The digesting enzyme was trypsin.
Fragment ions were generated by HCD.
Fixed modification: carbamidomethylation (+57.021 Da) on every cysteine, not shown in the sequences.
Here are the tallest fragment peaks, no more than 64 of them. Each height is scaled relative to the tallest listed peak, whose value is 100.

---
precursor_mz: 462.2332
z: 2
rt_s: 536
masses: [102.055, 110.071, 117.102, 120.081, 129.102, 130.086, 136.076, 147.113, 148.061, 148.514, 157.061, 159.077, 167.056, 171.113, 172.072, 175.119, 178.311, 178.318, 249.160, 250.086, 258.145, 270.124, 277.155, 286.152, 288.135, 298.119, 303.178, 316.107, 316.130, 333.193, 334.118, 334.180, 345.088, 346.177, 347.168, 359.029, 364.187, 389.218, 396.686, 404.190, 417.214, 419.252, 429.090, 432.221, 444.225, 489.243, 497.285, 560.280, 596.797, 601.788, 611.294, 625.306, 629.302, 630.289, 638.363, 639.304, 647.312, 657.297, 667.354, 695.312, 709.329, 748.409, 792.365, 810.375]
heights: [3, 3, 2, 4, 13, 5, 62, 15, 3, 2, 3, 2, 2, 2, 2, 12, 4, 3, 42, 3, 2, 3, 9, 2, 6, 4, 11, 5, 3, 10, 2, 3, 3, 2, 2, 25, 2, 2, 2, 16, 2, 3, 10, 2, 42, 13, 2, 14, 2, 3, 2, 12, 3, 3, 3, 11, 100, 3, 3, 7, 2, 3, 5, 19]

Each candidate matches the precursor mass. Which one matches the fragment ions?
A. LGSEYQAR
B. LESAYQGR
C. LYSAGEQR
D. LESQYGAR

C (LYSAGEQR). Totals of matched b and y ions: 4 for A, 2 for B, 9 for C and 3 for D.

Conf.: high
Marked peaks:
647.312 → y6
136.076 → Imm-Y
249.160 → a2
810.375 → y7
560.280 → y5
489.243 → y4
175.119 → y1
303.178 → y2
277.155 → b2
792.365 → y7-H2O
629.302 → y6-H2O
102.055 → Imm-E
630.289 → y6-NH3
396.686 → y7-H2O 2+
286.152 → y2-NH3
159.077 → SA internal
346.177 → b3-H2O
417.214 → b4-H2O
364.187 → b3
432.221 → y3